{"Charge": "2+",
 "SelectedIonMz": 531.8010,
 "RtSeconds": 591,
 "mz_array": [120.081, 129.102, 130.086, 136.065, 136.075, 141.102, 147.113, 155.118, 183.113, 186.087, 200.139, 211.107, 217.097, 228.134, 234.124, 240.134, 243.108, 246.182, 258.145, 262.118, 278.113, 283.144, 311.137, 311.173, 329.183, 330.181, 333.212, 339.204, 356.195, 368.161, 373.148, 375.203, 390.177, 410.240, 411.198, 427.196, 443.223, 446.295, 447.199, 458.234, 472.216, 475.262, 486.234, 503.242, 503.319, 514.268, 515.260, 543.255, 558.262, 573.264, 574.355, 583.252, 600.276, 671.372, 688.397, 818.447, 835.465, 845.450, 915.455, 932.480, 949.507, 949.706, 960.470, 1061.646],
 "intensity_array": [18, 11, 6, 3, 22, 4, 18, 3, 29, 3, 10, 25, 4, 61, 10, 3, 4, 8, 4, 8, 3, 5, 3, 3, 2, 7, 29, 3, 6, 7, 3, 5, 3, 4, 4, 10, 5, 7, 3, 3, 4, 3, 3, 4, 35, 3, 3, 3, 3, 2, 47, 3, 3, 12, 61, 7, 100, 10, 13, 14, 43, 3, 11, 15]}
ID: LNFNAGLSVK
Conf.: very high, 99%
Could also be: -
Theoretical neutral mass: 1061.5869 Da
Mass error: +0.5 ppm
Precursor neutral mass: 1061.587 Da
Labelled peaks: imm F at 120.08, y1-H2O at 129.10, y1-NH3 at 130.09, y1 at 147.11, internal-NA at 186.09, a2 at 200.14, b2-NH3 at 211.11, b2 at 228.13, internal-NF-CO at 234.12, internal-GLS-H2O at 240.13, internal-NAG at 243.11, y2 at 246.18, internal-GLS at 258.15, internal-NF at 262.12, internal-AGLS at 329.18, y3 at 333.21, internal-NAGL at 356.20, b3 at 375.20, internal-FNAG at 390.18, y4 at 446.30, internal-NFNA at 447.20, b4-NH3 at 472.22, y9++ at 475.26, y5 at 503.32, b5-NH3 at 543.26, y6 at 574.36, b6-NH3 at 600.28, y7-NH3 at 671.37, y7 at 688.40, y8-NH3 at 818.45, y8 at 835.47, y9-NH3 at 932.48, y9 at 949.51

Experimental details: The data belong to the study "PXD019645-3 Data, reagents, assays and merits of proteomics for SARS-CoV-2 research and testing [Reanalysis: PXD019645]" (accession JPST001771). Cell lysates digested, peptides fractionated into many fractions (possibly stable isotope labelled), analysed by LC-MS/MS on an Orbitrap Fusion Lumos; reanalysed with MaxQuant. Sample conditions: material: cells. The protein sample was treated with trypsin for digestion. MS used: Orbitrap Fusion Lumos.